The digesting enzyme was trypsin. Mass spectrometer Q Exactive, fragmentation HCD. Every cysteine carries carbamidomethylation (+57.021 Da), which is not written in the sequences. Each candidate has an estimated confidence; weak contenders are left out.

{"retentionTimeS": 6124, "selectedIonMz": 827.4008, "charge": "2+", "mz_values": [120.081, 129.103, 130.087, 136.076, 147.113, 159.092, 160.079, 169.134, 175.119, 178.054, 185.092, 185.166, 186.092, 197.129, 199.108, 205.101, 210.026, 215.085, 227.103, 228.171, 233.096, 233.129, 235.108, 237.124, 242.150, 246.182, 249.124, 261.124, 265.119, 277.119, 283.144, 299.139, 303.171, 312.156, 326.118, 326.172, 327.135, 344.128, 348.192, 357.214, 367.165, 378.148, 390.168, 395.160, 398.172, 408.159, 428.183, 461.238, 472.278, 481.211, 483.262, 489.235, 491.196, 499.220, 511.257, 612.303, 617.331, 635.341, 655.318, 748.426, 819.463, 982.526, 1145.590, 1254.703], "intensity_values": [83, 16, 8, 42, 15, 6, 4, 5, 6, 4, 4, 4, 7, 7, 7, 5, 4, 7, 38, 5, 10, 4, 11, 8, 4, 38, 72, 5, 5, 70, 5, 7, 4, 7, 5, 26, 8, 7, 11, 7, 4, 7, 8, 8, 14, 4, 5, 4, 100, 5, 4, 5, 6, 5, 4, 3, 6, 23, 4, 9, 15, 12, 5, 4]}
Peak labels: y1 (147.113); y2 (246.182); y4 (472.278); y5 (635.341); y6 (748.426); y7 (819.463); y8 (982.526); y9 (1145.590); b2 (277.119); b3 (408.159); y1-H2O (129.103); y1-NH3 (130.087); y2-H2O (228.171); y3-H2O (357.214); y5-H2O (617.331); b4-H2O (491.196); a2 (249.124); int(PE-CO) (199.108); int(MT-CO) (205.101); int(MT-H2O) (215.085); int(PE) (227.103); int(MT) (233.096); int(YP-CO) (233.129); int(YA) (235.108); int(TY-CO) (237.124); int(YP) (261.124); int(TY) (265.119); int(YY-CO) (299.139); int(PEV) (326.172); int(YY) (327.135); int(YAL) (348.192); int(YPE) (390.168); int(YYA) (398.172); int(TYY) (428.183); int(YPEV) (489.235); int(TYYA) (499.220); int(YYAL) (511.257); imm F (120.081); imm Y (136.076)
Best candidate: FEMTYYALYPEVK (confident)
Monoisotopic mass: 1652.7796 Da
Mass error: +4.5 ppm
Intensity explained: 85%
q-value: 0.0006
Measured neutral mass: 1652.787 Da
Residues whose order the peaks leave open: F1-E2, P10-E11